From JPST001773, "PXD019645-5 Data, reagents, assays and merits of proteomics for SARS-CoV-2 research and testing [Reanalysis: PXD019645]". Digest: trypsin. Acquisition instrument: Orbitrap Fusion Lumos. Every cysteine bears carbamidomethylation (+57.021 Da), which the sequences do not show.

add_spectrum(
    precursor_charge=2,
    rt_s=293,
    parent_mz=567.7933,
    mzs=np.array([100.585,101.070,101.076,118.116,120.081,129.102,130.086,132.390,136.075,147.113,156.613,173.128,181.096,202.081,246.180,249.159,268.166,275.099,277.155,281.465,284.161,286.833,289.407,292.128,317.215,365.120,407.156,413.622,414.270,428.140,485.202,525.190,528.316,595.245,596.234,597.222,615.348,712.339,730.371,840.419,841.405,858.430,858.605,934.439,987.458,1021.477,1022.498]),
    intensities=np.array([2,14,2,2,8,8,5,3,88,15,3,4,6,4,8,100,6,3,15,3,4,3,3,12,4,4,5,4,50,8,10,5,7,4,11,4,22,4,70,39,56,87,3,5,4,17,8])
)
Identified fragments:
y1	147.113
y2	246.180
y3	317.215
y4	414.270
y5	528.316
y6	615.348
y7	730.371
y8	858.430
b2	277.155
y1-H2O	129.102
y1-NH3	130.086
y8-H2O	840.419
y8-NH3	841.405
a2	249.159
internal SN	202.081
internal PAV	268.166
internal YQ	292.128
internal YQD	407.156
Imm-Q	101.070
Imm-Y	136.075
Possible identities: {"LYQDSNPAVK": "confident, 99%"}
Modified residues: none; Elemental formula: C50H79N13O17; Theoretical neutral mass: 1133.5717 Da; Mass error: +0.3 ppm; Explained intensity: 82%; Bonds covered: 8 of 9; Order not fixed by the main ion series: L1-Y2